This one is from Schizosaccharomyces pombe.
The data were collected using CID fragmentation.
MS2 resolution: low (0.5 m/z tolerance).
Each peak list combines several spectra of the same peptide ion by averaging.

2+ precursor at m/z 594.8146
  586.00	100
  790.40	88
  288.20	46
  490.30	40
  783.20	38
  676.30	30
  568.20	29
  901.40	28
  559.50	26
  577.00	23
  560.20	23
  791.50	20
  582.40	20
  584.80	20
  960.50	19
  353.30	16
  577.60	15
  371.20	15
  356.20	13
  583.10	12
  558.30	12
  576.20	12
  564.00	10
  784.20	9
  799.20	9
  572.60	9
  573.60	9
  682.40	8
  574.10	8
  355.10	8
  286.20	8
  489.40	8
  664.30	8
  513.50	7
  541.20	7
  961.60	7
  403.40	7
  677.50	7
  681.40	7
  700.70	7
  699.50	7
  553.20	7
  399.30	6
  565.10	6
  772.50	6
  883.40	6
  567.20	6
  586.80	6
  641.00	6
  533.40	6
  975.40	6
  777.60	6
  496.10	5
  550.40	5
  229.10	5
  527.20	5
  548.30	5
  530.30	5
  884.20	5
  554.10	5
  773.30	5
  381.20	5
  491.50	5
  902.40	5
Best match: LDGINSVSDLR - almost certain, 99%
Mods: none
Elemental formula: C49H85N15O19
Intensity explained: 49%
Residues whose order the peaks leave open: L1-D2, S6-V7, S8-D9, L10-R11
Interpreted peaks: b2+ = 229.10 | b3+ = 286.20 | y2+ = 288.20 | a4+ = 371.20 | b4-H2O+ = 381.20 | b4+ = 399.30 | y4+ = 490.30 | p-H2O++ = 586.00 | y6+ = 676.30 | b7-H2O+ = 681.40 | b7-NH3+ = 682.40 | b7+ = 699.50 | y7+ = 790.40 | y7+ iso1 = 791.50 | b9-H2O+ = 883.40 | b9+ = 901.40 | b9+ iso1 = 902.40 | y9+ = 960.50 | y9+ iso1 = 961.60